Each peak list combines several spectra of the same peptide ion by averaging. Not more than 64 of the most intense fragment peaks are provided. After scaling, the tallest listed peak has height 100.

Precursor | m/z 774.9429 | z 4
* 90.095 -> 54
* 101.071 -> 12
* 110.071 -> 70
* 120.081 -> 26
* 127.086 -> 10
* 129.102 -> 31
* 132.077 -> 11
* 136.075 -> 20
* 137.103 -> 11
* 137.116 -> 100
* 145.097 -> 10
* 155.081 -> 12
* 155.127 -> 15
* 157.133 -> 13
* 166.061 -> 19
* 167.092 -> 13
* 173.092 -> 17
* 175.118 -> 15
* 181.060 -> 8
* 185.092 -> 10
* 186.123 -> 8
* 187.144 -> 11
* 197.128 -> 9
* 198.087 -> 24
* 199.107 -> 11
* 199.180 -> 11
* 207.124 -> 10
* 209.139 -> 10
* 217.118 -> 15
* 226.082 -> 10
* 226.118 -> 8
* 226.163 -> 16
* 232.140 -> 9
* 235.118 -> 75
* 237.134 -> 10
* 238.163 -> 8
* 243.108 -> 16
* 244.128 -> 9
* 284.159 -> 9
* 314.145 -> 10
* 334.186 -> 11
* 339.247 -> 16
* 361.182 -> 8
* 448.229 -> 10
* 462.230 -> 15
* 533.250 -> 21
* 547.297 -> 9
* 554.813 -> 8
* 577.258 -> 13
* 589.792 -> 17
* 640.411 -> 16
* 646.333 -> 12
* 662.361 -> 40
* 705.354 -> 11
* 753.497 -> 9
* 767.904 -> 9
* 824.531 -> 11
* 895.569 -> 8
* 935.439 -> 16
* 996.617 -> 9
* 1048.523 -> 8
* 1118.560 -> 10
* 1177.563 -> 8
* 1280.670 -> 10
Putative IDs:
1) TK[Label:13C(6)15N(2)]PHVNVGTIGHVDHGKTTLTAAITTVLAK[Label:13C(6)15N(2)] (prob. 90%)
Intensity explained: 31%
Bonds covered: 9 of 29
Order not fixed by the main ion series: T1-K2, P3-L20, T25-V27
Assignments: 110.071 immonium H | 137.116 y1-H2O+ | 155.127 y1+ | 209.139 y2-NH3+ | 226.118 internal-TAA-H2O | 226.163 y2+ | 238.163 b2+ | 244.128 internal-TAA | 334.186 internal-PHV | 339.247 y3+ | 448.229 internal-PHVN | 547.297 internal-PHVNV | 640.411 y6+ | 753.497 y7+ | 824.531 y8+ | 895.569 y9+ | 996.617 y10+

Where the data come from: The sample derives from Escherichia coli. The fragments were produced by HCD.